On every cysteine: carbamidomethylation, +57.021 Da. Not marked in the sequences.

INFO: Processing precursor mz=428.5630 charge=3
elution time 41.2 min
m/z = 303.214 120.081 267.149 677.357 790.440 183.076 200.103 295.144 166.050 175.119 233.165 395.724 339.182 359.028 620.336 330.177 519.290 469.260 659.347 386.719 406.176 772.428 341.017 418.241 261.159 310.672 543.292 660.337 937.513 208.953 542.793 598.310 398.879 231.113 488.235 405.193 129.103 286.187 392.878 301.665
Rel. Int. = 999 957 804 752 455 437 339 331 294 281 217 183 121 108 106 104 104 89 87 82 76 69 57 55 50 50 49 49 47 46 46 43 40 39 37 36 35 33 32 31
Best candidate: AQFFLGTTN[Deamidated]KR (prob. 99%)
Mods: deamidation on N9; Molecular formula: C58H90N16O17; Precursor error: +0.1 ppm; Residues the ladder does not order: A1-Q2
Fragment annotation: 120.08 immonium F; 175.12 y1; 183.08 b2-NH3; 200.10 b2; 233.17 int. FL-CO; 261.16 int. FL; 267.15 int. FF-CO; 286.19 y2-NH3; 295.14 int. FF; 301.67 y5-H2O²⁺; 303.21 y2; 310.67 y5²⁺; 330.18 y6-H2O²⁺; 339.18 y6²⁺; 386.72 y7-H2O²⁺; 395.72 y7²⁺; 418.24 y3; 469.26 y8²⁺; 519.29 y4; 542.79 y9²⁺; 543.29 y9²⁺+i; 598.31 y10-NH3²⁺; 620.34 y5; 659.35 y6-H2O; 660.34 y6-NH3; 677.36 y6; 772.43 y7-H2O; 790.44 y7; 937.51 y8

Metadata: Source species: Homo sapiens. Digestion protease: trypsin. Ions fragmented via HCD.